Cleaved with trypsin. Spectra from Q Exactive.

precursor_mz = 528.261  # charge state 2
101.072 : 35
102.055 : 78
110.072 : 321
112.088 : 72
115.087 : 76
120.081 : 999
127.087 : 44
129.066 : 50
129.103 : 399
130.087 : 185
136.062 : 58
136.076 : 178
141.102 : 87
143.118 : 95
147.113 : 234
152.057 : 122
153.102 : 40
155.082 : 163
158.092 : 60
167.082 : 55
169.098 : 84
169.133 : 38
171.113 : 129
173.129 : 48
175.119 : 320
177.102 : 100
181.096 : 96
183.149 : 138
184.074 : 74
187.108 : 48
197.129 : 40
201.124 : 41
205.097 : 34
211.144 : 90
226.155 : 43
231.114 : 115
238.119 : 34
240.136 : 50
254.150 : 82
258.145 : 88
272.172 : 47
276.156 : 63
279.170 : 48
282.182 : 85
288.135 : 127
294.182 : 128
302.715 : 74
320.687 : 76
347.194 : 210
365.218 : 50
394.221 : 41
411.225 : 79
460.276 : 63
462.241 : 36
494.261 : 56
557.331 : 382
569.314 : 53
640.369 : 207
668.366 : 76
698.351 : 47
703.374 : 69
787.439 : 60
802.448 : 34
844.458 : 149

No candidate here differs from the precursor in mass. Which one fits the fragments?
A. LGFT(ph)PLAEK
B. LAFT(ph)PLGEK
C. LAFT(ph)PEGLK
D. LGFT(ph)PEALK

The answer is A, LGFT(ph)PLAEK. Counting the matched b and y ions gives 7 for A, 2 for B, 1 for C and 5 for D.

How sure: almost certain, 99%
What each peak is: 102.055 -> imm(E) | 120.081 -> imm(F) | 129.103 -> y1-18 | 130.087 -> y1-17 | 143.118 -> a2 | 147.113 -> y1 | 153.102 -> b2-18 | 171.113 -> b2 | 177.102 -> internal GF-28 | 183.149 -> internal PL-28 | 205.097 -> internal GF | 211.144 -> internal PL | 258.145 -> y2-18 | 276.156 -> y2 | 279.170 -> y5(2+) | 282.182 -> internal PLA | 320.687 -> y6-98(2+) | 347.194 -> y3 | 394.221 -> y7-98(2+) | 411.225 -> internal PLAE | 460.276 -> y4 | 557.331 -> y5 | 640.369 -> y6-98 | 787.439 -> y7-98 | 844.458 -> y8-98